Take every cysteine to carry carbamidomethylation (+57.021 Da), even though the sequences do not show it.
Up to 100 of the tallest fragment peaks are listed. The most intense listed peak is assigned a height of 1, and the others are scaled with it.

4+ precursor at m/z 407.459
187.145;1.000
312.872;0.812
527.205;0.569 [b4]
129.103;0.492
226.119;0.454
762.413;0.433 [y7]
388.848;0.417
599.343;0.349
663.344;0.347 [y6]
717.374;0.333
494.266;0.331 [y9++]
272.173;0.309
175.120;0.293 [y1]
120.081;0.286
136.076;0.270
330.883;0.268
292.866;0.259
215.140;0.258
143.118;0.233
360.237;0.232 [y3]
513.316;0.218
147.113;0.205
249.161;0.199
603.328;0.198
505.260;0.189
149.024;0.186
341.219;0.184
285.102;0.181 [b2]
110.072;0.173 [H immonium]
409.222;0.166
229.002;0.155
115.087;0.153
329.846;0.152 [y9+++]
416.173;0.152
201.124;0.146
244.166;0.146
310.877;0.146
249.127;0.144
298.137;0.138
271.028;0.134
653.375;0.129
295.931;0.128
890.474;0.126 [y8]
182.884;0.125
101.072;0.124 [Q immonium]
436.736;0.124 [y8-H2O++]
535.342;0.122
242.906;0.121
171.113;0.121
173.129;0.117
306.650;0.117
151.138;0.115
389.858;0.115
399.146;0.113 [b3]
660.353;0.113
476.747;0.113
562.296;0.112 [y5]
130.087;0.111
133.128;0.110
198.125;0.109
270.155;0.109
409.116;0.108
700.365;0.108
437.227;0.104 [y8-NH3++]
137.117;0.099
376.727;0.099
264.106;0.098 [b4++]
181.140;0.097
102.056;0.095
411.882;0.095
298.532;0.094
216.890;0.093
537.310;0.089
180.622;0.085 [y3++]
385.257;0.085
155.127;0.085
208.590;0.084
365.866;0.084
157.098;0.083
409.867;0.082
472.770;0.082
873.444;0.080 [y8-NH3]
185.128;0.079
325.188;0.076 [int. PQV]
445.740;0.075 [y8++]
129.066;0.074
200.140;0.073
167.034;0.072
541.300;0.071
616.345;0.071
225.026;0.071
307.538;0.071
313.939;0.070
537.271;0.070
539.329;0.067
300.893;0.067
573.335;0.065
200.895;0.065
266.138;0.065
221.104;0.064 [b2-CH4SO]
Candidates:
* M[Oxidation]HNQIPQVTSDGKR: almost certain
Modifications: oxidation on M1; Molecular formula: C66H111N23O23S; Intensity explained: 23%; Cleavages seen: 10 of 13; Protein's organism: Homo sapiens; Observed mass: 1625.807 Da; Residues whose order the peaks leave open: M1-H2, S10-D11, G12-K13

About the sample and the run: The sample was prepared from Homo sapiens. Recorded for this sample: strain: SH-SY5Y; material: cells; genotype: tetracycline-inducible TrkA expression, induced; treatment: NGF, unstimulated control (SILAC mix); method: Q Exactive, triple SILAC labelling; extract: TrkA interactome pull-down; silac time points: 0, 5, 10 min. The sample was digested using trypsin. Fragmentation used: HCD.